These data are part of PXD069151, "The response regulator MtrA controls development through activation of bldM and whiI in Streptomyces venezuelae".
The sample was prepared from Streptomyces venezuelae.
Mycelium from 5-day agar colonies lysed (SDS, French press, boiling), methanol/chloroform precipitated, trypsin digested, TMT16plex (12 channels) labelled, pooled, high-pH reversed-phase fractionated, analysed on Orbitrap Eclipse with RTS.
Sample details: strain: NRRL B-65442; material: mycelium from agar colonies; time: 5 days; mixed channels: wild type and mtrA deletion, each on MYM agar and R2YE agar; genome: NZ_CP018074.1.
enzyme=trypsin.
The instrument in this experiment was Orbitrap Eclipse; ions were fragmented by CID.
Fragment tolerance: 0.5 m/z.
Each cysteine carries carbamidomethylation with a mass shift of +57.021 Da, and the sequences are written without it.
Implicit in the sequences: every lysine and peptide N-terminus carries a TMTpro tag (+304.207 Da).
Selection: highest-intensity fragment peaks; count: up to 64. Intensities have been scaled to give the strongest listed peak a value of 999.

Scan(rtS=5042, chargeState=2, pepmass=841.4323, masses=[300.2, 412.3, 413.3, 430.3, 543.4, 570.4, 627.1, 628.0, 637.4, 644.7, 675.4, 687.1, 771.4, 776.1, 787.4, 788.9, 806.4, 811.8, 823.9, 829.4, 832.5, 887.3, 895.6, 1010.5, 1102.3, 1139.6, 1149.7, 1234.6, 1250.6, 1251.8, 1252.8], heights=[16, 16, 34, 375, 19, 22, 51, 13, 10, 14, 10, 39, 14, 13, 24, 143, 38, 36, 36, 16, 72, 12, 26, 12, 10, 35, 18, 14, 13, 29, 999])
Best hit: GTVEGFDEIPSNL 0.90
Calculated monoisotopic mass: 1680.8531 Da; Error: -1.8 ppm; Matched intensity: 73%; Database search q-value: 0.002; Measured neutral mass: 1680.850 Da; Residues the ladder does not order: G1-F6, D7-E8, P10-L13
Fragment assignments:
413.3  y4-NH3+
430.3  y4+
543.4  y5+
787.4  y7+
832.5  precursor-H2O++
895.6  b6+
1139.6  b8+
1252.8  b9+